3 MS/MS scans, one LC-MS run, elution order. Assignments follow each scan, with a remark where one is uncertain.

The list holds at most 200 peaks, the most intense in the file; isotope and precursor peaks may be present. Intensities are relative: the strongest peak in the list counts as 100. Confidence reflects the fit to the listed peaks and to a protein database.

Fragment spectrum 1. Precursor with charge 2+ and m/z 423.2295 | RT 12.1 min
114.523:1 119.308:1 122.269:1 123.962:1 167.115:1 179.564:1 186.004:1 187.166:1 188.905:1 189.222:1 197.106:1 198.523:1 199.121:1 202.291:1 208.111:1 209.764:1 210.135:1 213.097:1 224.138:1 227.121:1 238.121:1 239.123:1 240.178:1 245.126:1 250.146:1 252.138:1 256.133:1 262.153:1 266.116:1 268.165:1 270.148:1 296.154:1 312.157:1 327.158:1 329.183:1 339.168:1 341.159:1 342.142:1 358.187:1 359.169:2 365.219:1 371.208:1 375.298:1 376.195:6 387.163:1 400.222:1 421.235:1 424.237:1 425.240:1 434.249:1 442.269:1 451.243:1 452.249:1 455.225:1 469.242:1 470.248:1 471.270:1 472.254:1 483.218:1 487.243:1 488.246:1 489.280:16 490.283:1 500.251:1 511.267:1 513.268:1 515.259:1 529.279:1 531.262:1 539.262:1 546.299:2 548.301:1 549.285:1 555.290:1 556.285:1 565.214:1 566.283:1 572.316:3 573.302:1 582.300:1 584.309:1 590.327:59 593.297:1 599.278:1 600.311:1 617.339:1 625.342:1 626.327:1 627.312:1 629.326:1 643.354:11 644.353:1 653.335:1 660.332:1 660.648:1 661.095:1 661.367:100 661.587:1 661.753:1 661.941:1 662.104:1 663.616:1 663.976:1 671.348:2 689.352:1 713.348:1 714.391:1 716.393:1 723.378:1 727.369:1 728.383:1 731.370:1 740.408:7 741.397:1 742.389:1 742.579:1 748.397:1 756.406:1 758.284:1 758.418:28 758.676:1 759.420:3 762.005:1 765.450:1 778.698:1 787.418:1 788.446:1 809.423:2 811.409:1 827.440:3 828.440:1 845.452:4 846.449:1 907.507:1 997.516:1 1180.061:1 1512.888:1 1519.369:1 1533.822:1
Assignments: 245.13 -> y2-NH3; 262.15 -> y2; 400.22 -> b4; 469.24 -> b5-H2O; 487.24 -> b5; 566.28 -> b6-H2O; 584.31 -> b6; 643.35 -> y6-H2O; 644.35 -> y6-H2O iso1; 653.34 -> b7-H2O; 661.37 -> y6; 671.35 -> b7; 740.41 -> y7-H2O; 741.40 -> y7-NH3; 758.42 -> y7; 759.42 -> y7 iso1; 845.45 -> precursor; 846.45 -> precursor iso1
Leading candidate: SPSKSPSR, weak
Measured neutral mass: 844.444 Da

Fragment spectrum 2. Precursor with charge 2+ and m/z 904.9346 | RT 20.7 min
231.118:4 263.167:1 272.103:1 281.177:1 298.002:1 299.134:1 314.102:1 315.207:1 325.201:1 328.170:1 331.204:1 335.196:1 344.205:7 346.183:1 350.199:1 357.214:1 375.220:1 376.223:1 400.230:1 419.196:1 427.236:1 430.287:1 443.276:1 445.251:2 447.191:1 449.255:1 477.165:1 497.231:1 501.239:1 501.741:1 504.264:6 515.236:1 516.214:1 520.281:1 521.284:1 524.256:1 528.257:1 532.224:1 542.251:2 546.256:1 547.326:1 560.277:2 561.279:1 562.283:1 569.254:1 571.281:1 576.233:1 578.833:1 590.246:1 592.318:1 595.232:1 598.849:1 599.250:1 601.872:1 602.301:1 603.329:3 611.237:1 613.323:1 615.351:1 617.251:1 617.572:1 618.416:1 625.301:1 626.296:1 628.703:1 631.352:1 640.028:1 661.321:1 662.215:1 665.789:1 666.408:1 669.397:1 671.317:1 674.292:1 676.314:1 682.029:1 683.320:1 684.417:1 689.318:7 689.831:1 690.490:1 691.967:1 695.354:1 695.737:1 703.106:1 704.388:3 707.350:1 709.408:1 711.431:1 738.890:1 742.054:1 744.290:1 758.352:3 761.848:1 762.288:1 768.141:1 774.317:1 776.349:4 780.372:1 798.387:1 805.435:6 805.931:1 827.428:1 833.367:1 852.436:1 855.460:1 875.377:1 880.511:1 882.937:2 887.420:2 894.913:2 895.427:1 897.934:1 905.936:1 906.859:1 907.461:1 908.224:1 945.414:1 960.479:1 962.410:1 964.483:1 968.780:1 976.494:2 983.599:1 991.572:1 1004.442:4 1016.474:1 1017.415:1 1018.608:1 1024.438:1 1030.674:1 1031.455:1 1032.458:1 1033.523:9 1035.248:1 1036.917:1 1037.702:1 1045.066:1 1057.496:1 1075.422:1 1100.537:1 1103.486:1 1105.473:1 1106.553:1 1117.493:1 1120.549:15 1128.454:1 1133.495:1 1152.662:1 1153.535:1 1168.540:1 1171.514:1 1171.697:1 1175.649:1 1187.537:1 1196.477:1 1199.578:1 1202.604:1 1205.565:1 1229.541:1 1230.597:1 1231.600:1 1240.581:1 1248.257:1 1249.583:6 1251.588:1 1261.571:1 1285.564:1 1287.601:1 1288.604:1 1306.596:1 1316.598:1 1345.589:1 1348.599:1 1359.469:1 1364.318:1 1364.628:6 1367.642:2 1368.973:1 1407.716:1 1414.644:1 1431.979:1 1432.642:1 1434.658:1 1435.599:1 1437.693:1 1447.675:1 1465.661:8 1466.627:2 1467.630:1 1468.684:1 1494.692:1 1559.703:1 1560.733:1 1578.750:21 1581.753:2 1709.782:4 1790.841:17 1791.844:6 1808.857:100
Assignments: 542.25 -> b5-H2O; 560.28 -> b5; 561.28 -> b5 iso1; 625.30 -> y11²⁺; 661.32 -> a6; 689.32 -> b6; 776.35 -> b7; 805.44 -> y6; 833.37 -> b8; 976.49 -> y8; 1004.44 -> b10; 1033.52 -> y9; 1120.55 -> y10; 1249.58 -> y11; 1808.86 -> precursor
Leading candidate: SKSEQESGNGRDVLM[Oxidation]R, weak
Measured neutral mass: 1807.855 Da

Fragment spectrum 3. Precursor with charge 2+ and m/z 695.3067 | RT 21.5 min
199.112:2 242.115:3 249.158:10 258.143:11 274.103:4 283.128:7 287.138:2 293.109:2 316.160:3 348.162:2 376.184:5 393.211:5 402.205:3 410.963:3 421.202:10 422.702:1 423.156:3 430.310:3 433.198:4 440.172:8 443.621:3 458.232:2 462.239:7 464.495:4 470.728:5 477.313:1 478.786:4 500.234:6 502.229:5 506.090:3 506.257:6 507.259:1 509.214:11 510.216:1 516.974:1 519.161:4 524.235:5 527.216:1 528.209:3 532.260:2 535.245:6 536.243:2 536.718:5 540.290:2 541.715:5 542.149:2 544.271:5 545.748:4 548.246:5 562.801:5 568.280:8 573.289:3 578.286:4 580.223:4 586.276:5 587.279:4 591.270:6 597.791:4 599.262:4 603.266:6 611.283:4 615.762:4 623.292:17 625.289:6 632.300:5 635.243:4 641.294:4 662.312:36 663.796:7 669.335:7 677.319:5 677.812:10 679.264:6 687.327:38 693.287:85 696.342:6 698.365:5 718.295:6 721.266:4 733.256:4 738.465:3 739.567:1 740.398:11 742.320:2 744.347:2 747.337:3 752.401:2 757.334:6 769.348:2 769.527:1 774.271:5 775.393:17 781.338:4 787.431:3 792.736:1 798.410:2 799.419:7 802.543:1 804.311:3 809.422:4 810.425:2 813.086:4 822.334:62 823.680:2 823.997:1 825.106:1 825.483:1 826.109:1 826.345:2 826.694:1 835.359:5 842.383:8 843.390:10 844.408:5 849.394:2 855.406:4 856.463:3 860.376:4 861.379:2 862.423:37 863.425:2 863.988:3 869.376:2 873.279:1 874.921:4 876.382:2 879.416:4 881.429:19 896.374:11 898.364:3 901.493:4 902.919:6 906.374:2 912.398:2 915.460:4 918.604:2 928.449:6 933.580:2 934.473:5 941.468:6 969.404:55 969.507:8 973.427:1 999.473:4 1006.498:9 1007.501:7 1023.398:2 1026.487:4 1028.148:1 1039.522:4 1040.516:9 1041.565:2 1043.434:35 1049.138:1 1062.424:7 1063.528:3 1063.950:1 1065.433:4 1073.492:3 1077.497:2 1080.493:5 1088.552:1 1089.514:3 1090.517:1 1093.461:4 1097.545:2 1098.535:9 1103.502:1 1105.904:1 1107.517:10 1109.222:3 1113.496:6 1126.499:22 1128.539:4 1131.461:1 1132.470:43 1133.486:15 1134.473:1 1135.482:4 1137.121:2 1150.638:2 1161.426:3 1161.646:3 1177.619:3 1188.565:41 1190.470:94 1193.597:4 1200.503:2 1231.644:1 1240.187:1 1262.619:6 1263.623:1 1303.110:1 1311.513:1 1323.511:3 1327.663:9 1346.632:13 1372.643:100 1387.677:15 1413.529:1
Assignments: 258.14 -> b3; 568.28 -> b5; 693.29 -> y6; 804.31 -> y7-H2O; 822.33 -> y7; 969.40 -> y8; 1132.47 -> y9
Leading candidate: SGIYFEPDC[Carbamidomethyl]SSK, weak
Measured neutral mass: 1388.599 Da

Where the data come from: The proteins underwent trypsin digestion. Instrument for these spectra: timsTOF Pro.